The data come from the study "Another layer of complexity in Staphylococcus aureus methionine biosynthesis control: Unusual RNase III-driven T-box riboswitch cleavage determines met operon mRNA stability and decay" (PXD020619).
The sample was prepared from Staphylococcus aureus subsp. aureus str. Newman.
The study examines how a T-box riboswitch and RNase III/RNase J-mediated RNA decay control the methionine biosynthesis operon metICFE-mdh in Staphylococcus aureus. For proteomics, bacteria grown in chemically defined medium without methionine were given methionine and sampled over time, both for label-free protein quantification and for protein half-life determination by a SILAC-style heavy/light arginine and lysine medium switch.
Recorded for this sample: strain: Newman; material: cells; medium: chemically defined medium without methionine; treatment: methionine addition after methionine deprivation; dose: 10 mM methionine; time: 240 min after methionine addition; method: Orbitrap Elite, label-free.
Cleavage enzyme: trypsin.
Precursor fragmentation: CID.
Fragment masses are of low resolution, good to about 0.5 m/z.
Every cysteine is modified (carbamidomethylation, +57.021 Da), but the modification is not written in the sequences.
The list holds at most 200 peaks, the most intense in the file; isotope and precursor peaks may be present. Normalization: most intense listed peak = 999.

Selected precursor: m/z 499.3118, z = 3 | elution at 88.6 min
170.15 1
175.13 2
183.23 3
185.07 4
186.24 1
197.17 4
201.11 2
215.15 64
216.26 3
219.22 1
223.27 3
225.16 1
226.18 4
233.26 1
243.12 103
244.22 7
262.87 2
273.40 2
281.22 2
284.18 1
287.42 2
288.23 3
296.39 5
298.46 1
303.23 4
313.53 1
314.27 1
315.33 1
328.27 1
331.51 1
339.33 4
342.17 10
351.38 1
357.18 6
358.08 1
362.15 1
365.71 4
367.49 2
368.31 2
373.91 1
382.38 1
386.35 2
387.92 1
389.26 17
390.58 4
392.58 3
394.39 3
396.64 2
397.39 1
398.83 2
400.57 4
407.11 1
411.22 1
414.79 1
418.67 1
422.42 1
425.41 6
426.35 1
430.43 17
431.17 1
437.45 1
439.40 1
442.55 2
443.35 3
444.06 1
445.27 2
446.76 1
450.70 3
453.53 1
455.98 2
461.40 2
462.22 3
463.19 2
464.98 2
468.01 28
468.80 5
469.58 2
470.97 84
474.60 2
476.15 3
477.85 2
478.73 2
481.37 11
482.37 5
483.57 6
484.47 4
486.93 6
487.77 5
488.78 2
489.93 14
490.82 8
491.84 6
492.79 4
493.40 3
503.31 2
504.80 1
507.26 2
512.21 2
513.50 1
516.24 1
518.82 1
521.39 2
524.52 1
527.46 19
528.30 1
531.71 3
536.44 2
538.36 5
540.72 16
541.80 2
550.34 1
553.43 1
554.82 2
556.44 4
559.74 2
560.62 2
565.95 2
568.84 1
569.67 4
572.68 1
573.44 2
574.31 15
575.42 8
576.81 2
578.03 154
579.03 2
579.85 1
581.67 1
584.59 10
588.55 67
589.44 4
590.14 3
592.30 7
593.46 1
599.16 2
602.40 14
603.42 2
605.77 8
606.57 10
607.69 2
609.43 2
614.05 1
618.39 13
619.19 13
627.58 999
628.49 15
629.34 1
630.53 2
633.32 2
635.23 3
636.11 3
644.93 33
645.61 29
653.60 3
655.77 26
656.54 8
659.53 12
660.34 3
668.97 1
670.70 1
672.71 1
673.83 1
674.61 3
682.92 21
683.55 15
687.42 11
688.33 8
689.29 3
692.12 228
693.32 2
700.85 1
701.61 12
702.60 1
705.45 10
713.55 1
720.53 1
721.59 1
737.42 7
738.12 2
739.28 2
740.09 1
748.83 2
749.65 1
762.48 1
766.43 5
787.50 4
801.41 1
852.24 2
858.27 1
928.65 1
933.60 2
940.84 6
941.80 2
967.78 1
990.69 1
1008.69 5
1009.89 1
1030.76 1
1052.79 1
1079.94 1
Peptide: IEVTIPLKNVTLR, 99%
Formula: C68H122N18O19 | Calculated monoisotopic mass: 1494.9134 Da | Intensity explained: 66% | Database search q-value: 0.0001 | Taxon: Staphylococcus aureus | Stretches of unproven order: T4-I5, P6-R13
Annotated peaks: 470.97 y8²⁺, 578.03 y10²⁺, 627.58 y11²⁺, 692.12 y12²⁺, 243.12 b2, 682.92 y12-H2O²⁺, 215.15 a2